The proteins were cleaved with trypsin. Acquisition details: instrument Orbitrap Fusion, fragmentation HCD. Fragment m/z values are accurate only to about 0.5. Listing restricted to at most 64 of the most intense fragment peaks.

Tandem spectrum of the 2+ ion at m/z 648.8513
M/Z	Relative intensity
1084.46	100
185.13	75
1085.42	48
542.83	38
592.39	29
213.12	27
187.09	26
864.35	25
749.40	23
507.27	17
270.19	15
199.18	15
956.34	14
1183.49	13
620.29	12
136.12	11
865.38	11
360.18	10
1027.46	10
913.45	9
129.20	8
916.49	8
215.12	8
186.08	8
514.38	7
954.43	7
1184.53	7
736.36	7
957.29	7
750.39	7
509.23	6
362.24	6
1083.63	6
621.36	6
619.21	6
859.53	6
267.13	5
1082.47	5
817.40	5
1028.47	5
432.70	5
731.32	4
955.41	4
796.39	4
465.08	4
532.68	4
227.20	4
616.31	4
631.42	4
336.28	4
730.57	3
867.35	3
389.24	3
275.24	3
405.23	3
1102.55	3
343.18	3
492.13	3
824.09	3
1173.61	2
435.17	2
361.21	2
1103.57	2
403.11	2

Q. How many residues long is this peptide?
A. Peptide length = 11 residues.

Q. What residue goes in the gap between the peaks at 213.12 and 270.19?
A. Here the gap is 57.07, a match for glycine (G) with its residue mass of 57.02.

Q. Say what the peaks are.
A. 360.18 y3 +GRK; 507.27 y4 +F; 620.29 y5 +I; 749.40 y6 +E; 864.35 y7 +D; 432.70 y7++; 1027.46 y8 +Y; 514.38 y8++; 1084.46 y9 +G; 542.83 y9++; 1183.49 y10 +V; 592.39 y10++; 213.12 b2 +IV; 270.19 b3 +G; 129.20 y1-H2O; 343.18 y3-NH3; 731.32 y6-H2O; 185.13 a2; 405.23 a4; 136.12 Imm-Y; 361.21 y3 13C; 621.36 y5 13C; 750.39 y6 13C; 865.38 y7 13C; 1028.47 y8 13C; 1085.42 y9 13C; 1184.53 y10 13C

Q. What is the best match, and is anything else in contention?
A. IVGYDEIFGRK
ID confidence: 99%

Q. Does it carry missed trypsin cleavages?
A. The peptide has 1, after R10.